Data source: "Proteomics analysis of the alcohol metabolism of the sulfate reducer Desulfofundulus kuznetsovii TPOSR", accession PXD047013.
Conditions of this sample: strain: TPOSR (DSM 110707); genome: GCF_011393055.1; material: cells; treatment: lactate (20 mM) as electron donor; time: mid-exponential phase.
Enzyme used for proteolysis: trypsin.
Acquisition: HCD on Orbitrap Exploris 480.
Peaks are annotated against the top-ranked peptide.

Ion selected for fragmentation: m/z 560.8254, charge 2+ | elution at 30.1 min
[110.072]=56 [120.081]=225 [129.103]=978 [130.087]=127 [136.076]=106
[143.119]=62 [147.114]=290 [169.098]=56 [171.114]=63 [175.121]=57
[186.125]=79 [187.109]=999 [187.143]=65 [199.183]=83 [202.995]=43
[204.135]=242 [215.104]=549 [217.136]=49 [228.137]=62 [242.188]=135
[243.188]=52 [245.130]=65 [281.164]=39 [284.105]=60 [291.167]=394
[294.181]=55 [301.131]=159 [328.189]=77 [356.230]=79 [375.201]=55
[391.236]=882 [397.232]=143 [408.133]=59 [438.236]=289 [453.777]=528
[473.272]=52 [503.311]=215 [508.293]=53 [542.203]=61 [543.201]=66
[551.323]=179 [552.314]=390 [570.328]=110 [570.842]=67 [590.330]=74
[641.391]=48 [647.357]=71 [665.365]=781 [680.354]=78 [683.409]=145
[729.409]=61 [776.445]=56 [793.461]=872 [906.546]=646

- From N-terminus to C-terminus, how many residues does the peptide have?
  The peptide is 10 residues long.

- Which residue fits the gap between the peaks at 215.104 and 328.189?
  A gap of 113.085 fits leucine or isoleucine (L/I), residue mass 113.084.

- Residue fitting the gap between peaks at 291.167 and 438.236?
  Here the gap is 147.069, a match for phenylalanine (F) with its residue mass of 147.068.

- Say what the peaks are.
  187.109 a2, 129.103 y1-H2O, 793.461 y7, 665.365 y6, 906.546 y8, 215.104 b2, 453.777 y8^2, 291.167 y3, 552.314 p-NH3^2, 147.114 y1, 438.236 y4, 204.135 y2, 120.081 Imm-F, 503.311 y9^2, 551.323 y5, 683.409 b6, 397.232 y7^2, 242.188 internal LK, 130.087 y1-NH3, 570.328 b5, 356.230 internal LKN, 186.125 y2-H2O, 328.189 b3, 647.357 y6-H2O, 228.137 internal NI

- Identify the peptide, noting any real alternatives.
  DVLKNIFSGK (near certain)

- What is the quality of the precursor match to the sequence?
  The theoretical m/z is 560.8217, which gives an error of +6.6 ppm.

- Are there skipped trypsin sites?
  n = 1; after K4.

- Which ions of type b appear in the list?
  b2, b3, b5 and b6.

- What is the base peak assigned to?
  The peak at m/z 187.109 is the ion a2, which here means the first 2 residues (DV), charge 1+, minus CO.